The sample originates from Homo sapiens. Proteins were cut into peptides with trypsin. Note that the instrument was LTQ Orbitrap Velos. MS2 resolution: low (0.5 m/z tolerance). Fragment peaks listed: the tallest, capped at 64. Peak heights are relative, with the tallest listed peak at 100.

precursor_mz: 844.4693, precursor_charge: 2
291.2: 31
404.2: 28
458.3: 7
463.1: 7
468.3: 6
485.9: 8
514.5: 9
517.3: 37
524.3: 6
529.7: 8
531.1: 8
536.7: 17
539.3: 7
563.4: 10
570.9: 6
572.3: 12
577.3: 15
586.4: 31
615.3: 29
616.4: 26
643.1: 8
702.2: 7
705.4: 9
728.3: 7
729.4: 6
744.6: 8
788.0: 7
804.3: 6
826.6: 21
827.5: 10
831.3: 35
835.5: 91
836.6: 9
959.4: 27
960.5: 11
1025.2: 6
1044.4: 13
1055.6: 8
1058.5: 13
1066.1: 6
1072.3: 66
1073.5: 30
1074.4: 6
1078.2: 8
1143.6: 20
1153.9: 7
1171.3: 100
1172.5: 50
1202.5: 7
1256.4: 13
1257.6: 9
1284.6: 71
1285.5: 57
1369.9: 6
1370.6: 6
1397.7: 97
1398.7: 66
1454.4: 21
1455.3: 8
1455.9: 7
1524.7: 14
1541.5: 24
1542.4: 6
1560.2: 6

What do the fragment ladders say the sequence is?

The precursor appears at m/z 844.4693 with charge 2+; its neutral mass is 1686.924 Da.

y ladder (C-terminus first), start = water + proton (19.018):
y? 291.2: +272.2 = a stretch that the mass alone does not identify
y? 404.2: +113.0 = L/I
y? 517.3: +113.1 = L/I
y? 1202.5: +685.2 = a stretch that the mass alone does not identify
Difference between MH+ and the last y ion: 485.4 = a stretch that the mass alone does not identify

b ladder from the N-terminus, baseline proton = 1.007:
b? 485.9: +484.9 = a stretch that the mass alone does not identify
b? 615.3: +129.4 = E
b? 702.2: +86.9 = S
b? 831.3: +129.1 = E
b? 959.4: +128.1 = K/Q
b? 1072.3: +112.9 = L/I
b? 1171.3: +99.0 = V
b? 1284.6: +113.3 = L/I
b? 1397.7: +113.1 = L/I
b? 1541.5: +143.8 = perhaps G + S (order unknown)
MH+ minus water minus the last b ion: 128.4 = K/Q

Together the steps give <gap 484.9>ESE(K/Q)LVLL<gap 143.8>(K/Q), with each open stretch written as its mass. Read L as L or I.

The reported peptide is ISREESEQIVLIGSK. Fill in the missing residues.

ISRE accounts for the 484.9 gap (calc. 485.260).
GS accounts for the 143.8 gap (calc. 144.053).
Peptide mass: 1686.915 Da (calculated).

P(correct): 99%
Peak identities:
y3 291.2
y4 404.2
y5 517.3
y11 1202.5
y13++ 744.6
y14++ 788.0
b4 485.9
b5 615.3
b6 702.2
b7 831.3
b8 959.4
b9 1072.3
b9++ 536.7
b10 1171.3
b10++ 586.4
b11 1284.6
b12 1397.7
b14 1541.5
b4-H2O 468.3
b14-NH3 1524.7
a4 458.3
a9 1044.4
a10 1143.6
p-H2O++ 835.5
b8 isotope 960.5
b11 isotope 1285.5
b12 isotope 1398.7
b14 isotope 1542.4